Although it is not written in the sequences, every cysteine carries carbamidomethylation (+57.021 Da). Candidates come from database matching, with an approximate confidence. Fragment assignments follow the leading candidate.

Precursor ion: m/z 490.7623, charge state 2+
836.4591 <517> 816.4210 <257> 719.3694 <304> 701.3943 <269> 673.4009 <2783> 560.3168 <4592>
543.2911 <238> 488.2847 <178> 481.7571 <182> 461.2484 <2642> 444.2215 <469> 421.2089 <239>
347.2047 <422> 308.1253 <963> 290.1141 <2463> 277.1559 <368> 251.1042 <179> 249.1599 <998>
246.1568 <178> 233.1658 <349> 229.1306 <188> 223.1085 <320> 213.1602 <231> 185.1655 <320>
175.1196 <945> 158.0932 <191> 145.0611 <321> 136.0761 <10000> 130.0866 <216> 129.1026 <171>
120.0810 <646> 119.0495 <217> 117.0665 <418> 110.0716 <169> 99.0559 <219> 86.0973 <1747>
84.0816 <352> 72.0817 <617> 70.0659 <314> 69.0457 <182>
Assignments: 136.0761 (Y immonium); 560.3168 (y5); 673.4009 (y6); 461.2484 (y4); 290.1141 (b3-H2O); 86.0973 (L/I immonium); 249.1599 (YL-CO internal); 308.1253 (b3); 175.1196 (y1); 72.0817 (V immonium); 836.4591 (y7); 444.2215 (y4-NH3); 347.2047 (y3); 117.0665 (a2); 277.1559 (YL internal); 145.0611 (b2); 185.1655 (LV-CO internal); 223.1085 (SY-CO internal); 421.2089 (b4); 543.2911 (y5-NH3); 213.1602 (LV internal); 158.0932 (y1-NH3); 229.1306 (y2-NH3); 481.7571 (precursor-H2O++); 251.1042 (SY internal); 246.1568 (y2)
First choice: GSYLVNTAR (firm, 99%)
Modified residues: none
Formula: C42H69N13O14
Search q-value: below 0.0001

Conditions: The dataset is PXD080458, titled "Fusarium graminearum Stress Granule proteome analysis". The sample was prepared from Fusarium graminearum. Sample conditions: extract: stress granule-enriched fraction. Protein cleavage by trypsin. Instrument | Q Exactive.